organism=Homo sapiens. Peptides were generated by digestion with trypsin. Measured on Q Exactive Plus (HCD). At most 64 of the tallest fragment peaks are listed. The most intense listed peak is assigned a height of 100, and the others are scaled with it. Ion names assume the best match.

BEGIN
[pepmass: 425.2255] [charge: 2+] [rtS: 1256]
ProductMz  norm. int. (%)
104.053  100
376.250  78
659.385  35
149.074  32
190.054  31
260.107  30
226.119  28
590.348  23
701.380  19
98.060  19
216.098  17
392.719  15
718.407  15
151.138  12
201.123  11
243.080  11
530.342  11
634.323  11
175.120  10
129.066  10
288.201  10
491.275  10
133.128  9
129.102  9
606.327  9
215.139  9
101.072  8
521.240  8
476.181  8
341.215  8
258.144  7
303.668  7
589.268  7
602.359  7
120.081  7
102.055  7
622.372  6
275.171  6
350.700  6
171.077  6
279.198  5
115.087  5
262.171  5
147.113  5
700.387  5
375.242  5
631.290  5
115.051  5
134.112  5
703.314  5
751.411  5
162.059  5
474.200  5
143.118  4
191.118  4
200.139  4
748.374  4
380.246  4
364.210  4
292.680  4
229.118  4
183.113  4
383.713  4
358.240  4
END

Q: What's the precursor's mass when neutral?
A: (m/z − 1.00728) × 2 = 848.436 Da.

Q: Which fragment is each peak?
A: y1 at 151.138; y2 at 279.198; y3 at 376.250; y4 at 491.275; y5 at 590.348; y6 at 718.407; b2 at 260.107; b4 at 474.200; y1-H2O at 133.128; y1-NH3 at 134.112; y2-NH3 at 262.171; y3-H2O at 358.240; y6-H2O at 700.387; y6-NH3 at 701.380; y6-H2O^2 at 350.700; b2-NH3 at 243.080; PQ internal at 226.119; immonium Q at 101.072; immonium M at 104.053

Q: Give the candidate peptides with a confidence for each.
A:
  MQVDPQK(+4), 0.99

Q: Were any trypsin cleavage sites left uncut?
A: No missed cleavages.

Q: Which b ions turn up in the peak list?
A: b2 and b4.

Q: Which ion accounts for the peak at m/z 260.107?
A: m/z 260.107 is identified as b2, representing the first 2 residues (MQ), charge 1+.